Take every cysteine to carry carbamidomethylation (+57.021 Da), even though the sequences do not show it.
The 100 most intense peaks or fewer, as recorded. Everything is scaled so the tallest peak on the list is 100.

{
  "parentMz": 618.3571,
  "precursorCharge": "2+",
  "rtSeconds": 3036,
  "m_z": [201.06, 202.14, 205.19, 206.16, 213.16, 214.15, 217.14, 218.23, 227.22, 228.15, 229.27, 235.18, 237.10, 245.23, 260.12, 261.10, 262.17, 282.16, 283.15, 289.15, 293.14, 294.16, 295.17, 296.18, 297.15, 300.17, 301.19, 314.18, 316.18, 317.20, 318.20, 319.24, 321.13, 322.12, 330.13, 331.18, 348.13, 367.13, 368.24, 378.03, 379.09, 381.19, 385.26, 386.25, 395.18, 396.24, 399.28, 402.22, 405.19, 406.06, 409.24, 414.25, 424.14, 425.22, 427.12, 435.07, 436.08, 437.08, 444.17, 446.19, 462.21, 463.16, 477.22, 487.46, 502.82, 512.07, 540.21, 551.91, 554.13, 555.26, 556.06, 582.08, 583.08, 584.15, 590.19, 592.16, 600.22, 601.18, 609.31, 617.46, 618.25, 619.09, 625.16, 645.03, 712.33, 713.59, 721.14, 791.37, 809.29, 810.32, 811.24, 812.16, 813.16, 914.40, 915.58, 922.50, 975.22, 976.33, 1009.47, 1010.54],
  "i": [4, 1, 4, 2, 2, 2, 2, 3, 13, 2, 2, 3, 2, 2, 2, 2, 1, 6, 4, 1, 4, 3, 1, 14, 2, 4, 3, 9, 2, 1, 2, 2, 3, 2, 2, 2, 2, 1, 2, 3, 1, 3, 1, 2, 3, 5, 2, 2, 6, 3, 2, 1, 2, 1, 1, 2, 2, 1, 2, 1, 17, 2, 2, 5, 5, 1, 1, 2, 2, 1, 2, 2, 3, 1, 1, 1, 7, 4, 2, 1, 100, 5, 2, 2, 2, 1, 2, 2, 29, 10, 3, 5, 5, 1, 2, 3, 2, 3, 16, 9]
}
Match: LISLPSYPFAK (confident)
Modified residues: none | Intensity explained: 34% | Source protein: Polyketide synthase PksJ (pksJ, P40806) | Residues: 3933-3943 | Neutral mass: 1234.700 Da | Residues the ladder does not order: P8-F9, A10-K11
Fragment annotation: 218.23: y2 | 462.21: y4 | 625.16: y5 | 712.33: y6 | 809.29: y7 | 405.19: y7++ | 922.50: y8 | 1009.47: y9 | 227.22: b2 | 314.18: b3 | 201.06: y2-NH3 | 444.17: y4-H2O | 791.37: y7-H2O | 296.18: b3-H2O | 409.24: b4-H2O | 399.28: a4 | 609.31: p-H2O++ | 463.16: y4 iso1 | 810.32: y7 iso1 | 1010.54: y9 iso1

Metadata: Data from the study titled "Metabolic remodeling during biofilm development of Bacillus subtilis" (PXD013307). Derived from Bacillus subtilis subsp. subtilis NCIB 3610 = ATCC 6051 = DSM 10. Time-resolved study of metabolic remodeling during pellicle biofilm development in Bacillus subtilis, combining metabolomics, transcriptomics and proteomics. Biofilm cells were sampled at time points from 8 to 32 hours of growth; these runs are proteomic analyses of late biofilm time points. Conditions of this sample: strain: NCIB 3610; material: pellicle biofilm cells; time: 28 h. Digestion protease: trypsin. Acquired with HCD fragmentation. Fragment masses are of low resolution, good to about 0.5 m/z.